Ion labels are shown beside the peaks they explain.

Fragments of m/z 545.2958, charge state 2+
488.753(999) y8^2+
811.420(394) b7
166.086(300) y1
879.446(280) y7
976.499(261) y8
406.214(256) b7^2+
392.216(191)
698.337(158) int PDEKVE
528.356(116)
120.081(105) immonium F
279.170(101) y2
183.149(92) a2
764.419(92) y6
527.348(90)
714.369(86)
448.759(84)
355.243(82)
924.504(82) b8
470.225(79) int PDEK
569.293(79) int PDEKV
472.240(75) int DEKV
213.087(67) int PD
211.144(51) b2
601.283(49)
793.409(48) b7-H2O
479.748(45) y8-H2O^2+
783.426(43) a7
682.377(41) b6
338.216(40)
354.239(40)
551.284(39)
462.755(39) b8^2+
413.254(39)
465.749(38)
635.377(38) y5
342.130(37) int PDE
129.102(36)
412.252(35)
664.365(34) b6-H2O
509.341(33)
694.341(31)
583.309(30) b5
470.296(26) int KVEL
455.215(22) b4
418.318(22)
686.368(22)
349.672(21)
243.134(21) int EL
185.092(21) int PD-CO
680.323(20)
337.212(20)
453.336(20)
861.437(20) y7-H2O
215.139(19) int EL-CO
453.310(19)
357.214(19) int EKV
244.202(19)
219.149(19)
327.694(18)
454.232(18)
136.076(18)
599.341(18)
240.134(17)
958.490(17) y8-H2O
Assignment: LPDEKVELF, 0.99
Modifications: none
Formula: C51H80N10O16
Monoisotopic mass: 1088.5754 Da
Intensity explained: 75%
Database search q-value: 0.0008
From protein: Pericentriolar material 1 protein (PCM1, Q15154)
Measured neutral mass: 1088.577 Da
Order taken from the database: none

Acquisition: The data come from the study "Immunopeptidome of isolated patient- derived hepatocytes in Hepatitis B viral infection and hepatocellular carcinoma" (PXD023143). Source species: Homo sapiens. Sample details: extract: HLA-I bound peptides (immunoprecipitation). The samples were not digested with a protease. The mass spectrometer used was Orbitrap Fusion Lumos, with HCD as the fragmentation method.